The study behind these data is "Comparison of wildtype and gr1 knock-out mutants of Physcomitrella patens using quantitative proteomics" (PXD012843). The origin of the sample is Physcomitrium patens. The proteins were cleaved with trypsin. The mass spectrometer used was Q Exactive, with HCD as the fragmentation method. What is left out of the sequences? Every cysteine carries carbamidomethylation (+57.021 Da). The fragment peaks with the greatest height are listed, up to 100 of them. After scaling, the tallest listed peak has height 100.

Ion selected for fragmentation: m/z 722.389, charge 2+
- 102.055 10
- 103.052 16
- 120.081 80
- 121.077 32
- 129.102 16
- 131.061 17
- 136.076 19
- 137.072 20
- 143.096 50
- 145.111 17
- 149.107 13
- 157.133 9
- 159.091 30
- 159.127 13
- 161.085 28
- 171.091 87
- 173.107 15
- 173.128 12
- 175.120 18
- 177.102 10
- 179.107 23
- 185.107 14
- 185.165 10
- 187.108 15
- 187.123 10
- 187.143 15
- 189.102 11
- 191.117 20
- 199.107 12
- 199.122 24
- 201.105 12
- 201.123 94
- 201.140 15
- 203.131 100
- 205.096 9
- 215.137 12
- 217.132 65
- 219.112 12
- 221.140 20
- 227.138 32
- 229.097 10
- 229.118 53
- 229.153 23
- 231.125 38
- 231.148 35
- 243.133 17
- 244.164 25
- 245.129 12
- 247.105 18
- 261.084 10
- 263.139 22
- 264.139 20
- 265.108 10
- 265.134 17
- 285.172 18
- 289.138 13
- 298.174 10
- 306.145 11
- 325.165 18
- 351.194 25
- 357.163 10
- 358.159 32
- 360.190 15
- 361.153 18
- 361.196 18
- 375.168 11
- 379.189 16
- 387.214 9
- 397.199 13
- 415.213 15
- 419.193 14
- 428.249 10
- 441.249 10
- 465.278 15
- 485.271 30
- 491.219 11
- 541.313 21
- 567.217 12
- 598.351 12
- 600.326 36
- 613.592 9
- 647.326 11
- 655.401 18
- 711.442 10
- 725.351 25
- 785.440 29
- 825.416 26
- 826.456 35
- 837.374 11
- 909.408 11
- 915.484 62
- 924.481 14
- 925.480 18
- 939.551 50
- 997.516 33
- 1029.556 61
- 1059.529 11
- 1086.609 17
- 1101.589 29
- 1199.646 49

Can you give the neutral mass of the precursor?
1442.763 Da, found by subtracting 1.00728 from the m/z and multiplying the difference by 2.

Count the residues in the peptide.
The peptide is 13 residues long.

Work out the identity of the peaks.
y2+	244.164
y4+	428.249
y5+	485.271
y6+	598.351
y7+	711.442
y8+	826.456
y9+	939.551
y10+	1086.609
b2+	229.118
b3+	358.159
y1-H2O+	129.102
y2-NH3+	227.138
a2+	201.123
E immonium	102.055
F immonium	120.081

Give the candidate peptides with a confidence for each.
DLEFLDILGPSPK
Match confidence: 99%
Also possible: nothing close

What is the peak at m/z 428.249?
m/z 428.249 represents y4+, namely the last 4 residues (PSPK), charge 1+.